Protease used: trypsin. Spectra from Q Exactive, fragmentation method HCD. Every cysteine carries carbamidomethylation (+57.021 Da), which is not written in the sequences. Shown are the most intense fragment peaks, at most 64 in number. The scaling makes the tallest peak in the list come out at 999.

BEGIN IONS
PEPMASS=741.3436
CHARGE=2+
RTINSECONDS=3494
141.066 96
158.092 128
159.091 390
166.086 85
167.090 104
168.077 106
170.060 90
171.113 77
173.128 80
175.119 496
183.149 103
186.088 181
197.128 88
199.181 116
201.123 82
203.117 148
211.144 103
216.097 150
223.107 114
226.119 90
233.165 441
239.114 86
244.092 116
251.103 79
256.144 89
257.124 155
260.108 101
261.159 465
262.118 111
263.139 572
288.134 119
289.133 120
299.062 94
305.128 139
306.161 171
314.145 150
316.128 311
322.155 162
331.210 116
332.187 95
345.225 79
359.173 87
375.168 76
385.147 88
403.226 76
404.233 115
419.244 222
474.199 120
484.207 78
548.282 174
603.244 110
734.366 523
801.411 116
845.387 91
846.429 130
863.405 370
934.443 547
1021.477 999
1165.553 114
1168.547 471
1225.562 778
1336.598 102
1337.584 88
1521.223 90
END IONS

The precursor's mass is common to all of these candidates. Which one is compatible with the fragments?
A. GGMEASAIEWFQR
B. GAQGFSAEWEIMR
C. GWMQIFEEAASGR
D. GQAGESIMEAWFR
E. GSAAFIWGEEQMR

Option B. Match counts for b and y ions: 1 for A, 12 for B, 1 for C, 6 for D and 4 for E.

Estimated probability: 0.99
Fragment matches: 158.092 -> y1-NH3 | 159.091 -> W immonium | 175.119 -> y1 | 186.088 -> internal-QG | 239.114 -> b3-H2O | 257.124 -> b3 | 288.134 -> internal-EW-CO | 289.133 -> y2-NH3 | 306.161 -> y2 | 314.145 -> b4 | 316.128 -> internal-EW | 419.244 -> y3 | 474.199 -> internal-SAEW | 548.282 -> y4 | 734.366 -> y5 | 845.387 -> y6-H2O | 863.405 -> y6 | 934.443 -> y7 | 1021.477 -> y8 | 1168.547 -> y9 | 1225.562 -> y10 | 1336.598 -> y11-NH3